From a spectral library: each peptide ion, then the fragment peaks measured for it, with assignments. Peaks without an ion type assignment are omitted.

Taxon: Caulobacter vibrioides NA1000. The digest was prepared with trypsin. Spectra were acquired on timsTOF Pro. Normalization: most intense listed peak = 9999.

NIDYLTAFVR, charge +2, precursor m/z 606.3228
326.131|452 "b3-NH3"
343.158|2549 "b3"
392.183|199 "internal IDY"
421.256|534 "y3"
426.240|222 "y7-H2O 2+"
478.232|460 "a4"
492.290|776 "y4"
493.227|183 "internal DYLT"
506.223|503 "b4"
549.306|249 "y9 2+"
593.339|5834 "y5"
597.810|179 "precursor-NH3 2+"
619.309|207 "b5"
706.426|1944 "y6"
852.456|265 "y7-NH3"
869.486|2097 "y7"
984.516|9999 "y8"
Estimated probability: 0.99

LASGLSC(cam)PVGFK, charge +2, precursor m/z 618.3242
272.157|1415 "b3"
329.182|1138 "b4"
351.199|674 "y3"
354.182|519 "y6 2+"
424.251|641 "b5-H2O"
526.264|784 "y10 2+"
547.324|2905 "y5"
609.318|1481 "precursor-H2O 2+"
609.822|1756 "precursor-NH3 2+"
610.326|2408 "precursor-NH3 2+ isotope"
671.315|784 "b7-H2O"
689.332|895 "b7"
707.349|5224 "y6"
794.385|8041 "y7"
907.465|3181 "y8"
964.502|641 "y9"
1033.506|2231 "y10-H2O"
1051.523|9999 "y10"
1122.557|917 "y11"
Estimated probability: 0.99